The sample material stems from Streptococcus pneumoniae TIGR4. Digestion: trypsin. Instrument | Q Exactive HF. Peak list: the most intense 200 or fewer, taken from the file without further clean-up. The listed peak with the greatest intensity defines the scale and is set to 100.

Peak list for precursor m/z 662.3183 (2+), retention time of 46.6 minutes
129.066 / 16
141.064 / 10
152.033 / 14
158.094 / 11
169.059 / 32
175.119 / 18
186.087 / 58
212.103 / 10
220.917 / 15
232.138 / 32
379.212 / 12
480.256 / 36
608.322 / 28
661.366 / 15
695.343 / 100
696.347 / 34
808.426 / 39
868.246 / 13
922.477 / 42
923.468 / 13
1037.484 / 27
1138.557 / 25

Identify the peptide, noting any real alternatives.
GQTDNLSQTFGR (confidence 99%)

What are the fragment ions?
158.094: a2; 169.059: b2-NH3; 175.119: y1; 186.087: b2; 232.138: y2; 379.212: y3; 480.256: y4; 608.322: y5; 695.343: y6; 696.347: y6 13C; 808.426: y7; 922.477: y8; 1037.484: y9; 1138.557: y10

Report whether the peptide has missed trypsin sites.
There are none.

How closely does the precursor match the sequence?
The calculated m/z is 662.3180, so the error is +0.4 ppm.